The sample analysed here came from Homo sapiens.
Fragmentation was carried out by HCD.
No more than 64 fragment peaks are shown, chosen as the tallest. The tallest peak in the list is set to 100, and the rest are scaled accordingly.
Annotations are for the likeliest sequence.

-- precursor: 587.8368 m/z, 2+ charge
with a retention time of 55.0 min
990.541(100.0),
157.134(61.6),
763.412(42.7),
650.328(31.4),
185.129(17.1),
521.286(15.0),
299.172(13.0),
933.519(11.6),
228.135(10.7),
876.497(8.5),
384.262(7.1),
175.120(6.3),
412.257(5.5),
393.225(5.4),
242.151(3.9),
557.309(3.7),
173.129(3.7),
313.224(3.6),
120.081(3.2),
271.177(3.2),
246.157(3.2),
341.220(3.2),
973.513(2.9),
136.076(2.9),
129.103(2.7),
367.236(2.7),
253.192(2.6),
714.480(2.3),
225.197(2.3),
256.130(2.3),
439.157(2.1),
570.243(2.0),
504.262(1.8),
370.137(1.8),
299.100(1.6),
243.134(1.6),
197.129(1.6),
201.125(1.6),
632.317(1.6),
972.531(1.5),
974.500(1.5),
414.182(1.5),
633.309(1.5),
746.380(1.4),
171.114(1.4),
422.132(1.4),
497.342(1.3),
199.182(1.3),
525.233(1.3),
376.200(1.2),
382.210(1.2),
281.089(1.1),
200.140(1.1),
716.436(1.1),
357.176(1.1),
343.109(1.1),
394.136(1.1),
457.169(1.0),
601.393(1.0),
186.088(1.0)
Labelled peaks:
mz,ion
175.120,y1 +R
246.157,y2 +A
393.225,y3 +F
521.286,y4 +Q
650.328,y5 +E
763.412,y6 +L
382.210,y6++
876.497,y7 +L
933.519,y8 +G
990.541,y9 +G
185.129,b2 +AI
242.151,b3 +G
299.172,b4 +G
412.257,b5 +L
376.200,y3-NH3
504.262,y4-NH3
632.317,y5-H2O
746.380,y6-NH3
972.531,y9-H2O
973.513,y9-NH3
157.134,a2
271.177,a4
384.262,a5
171.114,internal IG
228.135,internal IGG
243.134,internal LE
341.220,internal IGGL
120.081,imm F
Rank 1: AIGGLLEQFAR
Confidence: 99%
PTMs: none | Formula: C53H87N15O15 | Theoretical neutral mass: 1173.6506 Da | Mass error: +7.2 ppm | Share of listed intensity explained: 86% | Protein: Phosphatidylinositol-3,5-bisphosphate 3-phosphatase MTMR14 (MTMR14, Q8NCE2) | Protein positions: 628-638 | Protein's organism: Homo sapiens | Residues the ladder does not order: A1-I2